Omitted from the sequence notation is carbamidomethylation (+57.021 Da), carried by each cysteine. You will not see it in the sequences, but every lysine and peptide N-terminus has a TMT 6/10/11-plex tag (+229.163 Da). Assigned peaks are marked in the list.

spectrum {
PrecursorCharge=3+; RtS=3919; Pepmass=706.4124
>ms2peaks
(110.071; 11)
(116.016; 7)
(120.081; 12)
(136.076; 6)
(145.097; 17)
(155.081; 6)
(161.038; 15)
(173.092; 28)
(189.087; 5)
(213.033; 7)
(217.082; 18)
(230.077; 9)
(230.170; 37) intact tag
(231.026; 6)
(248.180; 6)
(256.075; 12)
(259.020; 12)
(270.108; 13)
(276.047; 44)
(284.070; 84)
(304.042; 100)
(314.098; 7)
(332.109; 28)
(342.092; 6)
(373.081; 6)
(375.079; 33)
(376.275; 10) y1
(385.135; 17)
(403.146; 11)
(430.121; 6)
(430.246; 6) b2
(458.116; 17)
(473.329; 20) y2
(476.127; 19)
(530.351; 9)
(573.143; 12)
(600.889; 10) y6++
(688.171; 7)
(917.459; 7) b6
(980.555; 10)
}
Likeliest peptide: AELQMDKLEQPK (prob. 90%)
Molecular formula: C85[13C]12H164N19[15N]3O27S
Theoretical neutral mass: 2116.2171 Da
Share of listed intensity explained: 13%
Bonds covered: 4 of 11
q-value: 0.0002
Protein: Sulfhydryl oxidase (QSOX1, A0A8C0PUZ8)
Residues: 619-630
Species: Canis lupus
Measured neutral mass: 2116.215 Da

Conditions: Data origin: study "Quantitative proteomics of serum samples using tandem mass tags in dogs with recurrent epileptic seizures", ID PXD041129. Taxonomy: Canis lupus. Conditions of this sample: material: serum. The proteins underwent trypsin digestion. Analysis was carried out on Q Exactive.